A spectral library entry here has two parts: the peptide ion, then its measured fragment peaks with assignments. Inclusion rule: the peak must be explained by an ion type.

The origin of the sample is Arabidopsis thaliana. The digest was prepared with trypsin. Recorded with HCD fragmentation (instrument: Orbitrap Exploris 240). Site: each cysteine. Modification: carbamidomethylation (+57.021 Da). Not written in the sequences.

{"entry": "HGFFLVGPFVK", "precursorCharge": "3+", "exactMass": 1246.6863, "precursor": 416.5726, "mz": [110.071, 120.081, 129.102, 130.087, 147.114, 195.089, 245.658, 246.183, 302.152, 324.148, 342.157, 401.224, 461.234, 489.226, 490.303, 547.321, 602.311, 646.401], "intensity": [23, 100, 14, 8, 19, 8, 7, 7, 18, 7, 14, 5, 9, 23, 6, 22, 22, 9], "assignment": ["Imm-H", "Imm-F", "y1-H2O", "y1-NH3", "y1", "b2", "y4²⁺", "y2", "int(GPF)", "b3-H2O", "b3", "int(VGPF)", "a4", "b4", "y4", "y5", "b5", "y6"]}
Confidence: 99%

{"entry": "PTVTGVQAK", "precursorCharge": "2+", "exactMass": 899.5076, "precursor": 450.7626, "mz": [129.103, 130.087, 147.113, 171.113, 181.098, 199.108, 200.140, 201.124, 218.151, 228.135, 258.145, 280.167, 285.156, 298.179, 299.174, 328.198, 329.185, 346.210, 381.215, 386.204, 445.278, 502.300, 603.349, 702.417, 803.466], "intensity": [60, 20, 39, 100, 69, 73, 7, 5, 13, 8, 8, 28, 5, 5, 6, 18, 17, 22, 5, 7, 7, 27, 82, 79, 80], "assignment": ["y1-H2O", "y1-NH3", "y1", "a2", "b2-H2O", "b2", "y2-H2O", "y2-NH3", "y2", "int(VQ)", "int(VTG)", "b3-H2O", "int(GVQ)", "b3", "int(VQA)", "y3-H2O", "y3-NH3", "y3", "b4-H2O", "int(TGVQ)", "y4", "y5", "y6", "y7", "y8"]}
Confidence: 99%

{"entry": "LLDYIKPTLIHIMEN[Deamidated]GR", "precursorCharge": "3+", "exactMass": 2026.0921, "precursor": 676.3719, "mz": [110.072, 136.076, 175.120, 199.181, 227.178, 232.141, 342.204, 429.204, 505.263, 607.244, 641.344, 705.394, 720.336, 825.473, 1170.706, 1281.662], "intensity": [100, 95, 41, 65, 29, 59, 38, 28, 15, 40, 26, 30, 39, 15, 16, 36], "assignment": ["Imm-H", "Imm-Y", "y1", "a2", "b2", "y2", "b3", "y7²⁺", "b4", "y5", "y11²⁺", "y12²⁺", "y6", "b7-H2O", "b10", "y11"]}
Confidence: 95%

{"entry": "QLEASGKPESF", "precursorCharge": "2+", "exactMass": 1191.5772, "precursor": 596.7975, "mz": [120.081, 131.083, 141.066, 159.077, 166.087, 183.077, 186.125, 199.108, 201.087, 214.156, 224.140, 225.123, 226.156, 227.102, 242.151, 253.119, 273.158, 314.136, 344.195, 353.183, 354.168, 371.192, 424.220, 461.204, 461.737, 462.232, 479.213, 505.254, 586.290, 587.793, 607.308, 664.333, 696.372, 751.365, 804.396, 822.408, 922.465, 933.439, 951.440, 1064.521], "intensity": [64, 16, 9, 10, 45, 8, 53, 16, 15, 100, 46, 58, 10, 44, 35, 22, 19, 16, 7, 16, 45, 14, 16, 10, 12, 9, 87, 11, 13, 76, 10, 27, 28, 54, 7, 49, 8, 14, 40, 6], "assignment": ["Imm-F", "int(AS-CO)", "int(AS-H2O)", "int(AS)", "y1", "int(EA-H2O)", "int(GK)", "int(PE-CO)", "int(EA)", "a2", "b2-H2O", "b2-NH3", "int(KP)", "int(PE)", "b2", "y2", "int(SGK)", "int(PES)", "int(ASGK)", "b3-H2O", "b3-NH3", "b3", "b4-H2O", "y4-H2O", "b9-H2O²⁺", "b9-NH3²⁺", "y4", "b10-H2O²⁺", "b6", "p-H2O²⁺", "y5", "y6", "b7-H2O", "y7", "y8-H2O", "y8", "b9-H2O", "y9-H2O", "y9", "y10"]}
Confidence: 99%

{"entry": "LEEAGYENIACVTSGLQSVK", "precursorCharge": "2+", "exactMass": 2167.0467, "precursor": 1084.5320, "mz": [129.102, 130.086, 136.076, 147.112, 215.140, 243.135, 246.179, 312.119, 330.129, 333.216, 350.136, 372.174, 421.168, 461.268, 631.375, 635.299, 663.297, 718.407, 792.343, 819.467, 906.369, 918.536, 1019.466, 1076.038, 1078.553, 1149.597, 1262.654, 1376.746, 1505.754, 1725.816], "intensity": [20, 8, 28, 24, 28, 52, 8, 7, 15, 25, 7, 16, 9, 16, 17, 12, 12, 29, 10, 43, 9, 28, 10, 10, 47, 100, 24, 26, 28, 19], "assignment": ["y1-H2O", "y1-NH3", "Imm-Y", "y1", "a2", "b2", "y2", "int(EEA-H2O)", "int(EEA)", "y3", "int(GYE)", "b3", "int(EAGY)", "y4", "y6", "a6", "b6", "y7", "b7", "y8", "b8", "y9", "b9", "p-NH3²⁺", "y10", "y11", "y12", "y13", "y14", "y16"]}
Confidence: 99%